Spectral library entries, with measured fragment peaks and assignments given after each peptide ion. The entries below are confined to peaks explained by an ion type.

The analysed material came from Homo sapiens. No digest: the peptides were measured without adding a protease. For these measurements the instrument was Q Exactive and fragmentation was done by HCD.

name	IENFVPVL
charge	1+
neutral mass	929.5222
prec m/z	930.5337
m/z,RelativeIntensity,assignment
70.066,28,imm(P)
72.081,47,imm(V)
86.097,100,imm(L/I)
120.081,41,imm(F)
243.134,25,b2
328.222,79,y3
357.177,51,b3
476.251,44,a4
504.245,63,b4
575.320,27,a5
586.289,20,b5-NH3
603.315,36,b5
799.435,31,b7
Confidence: very high, 99%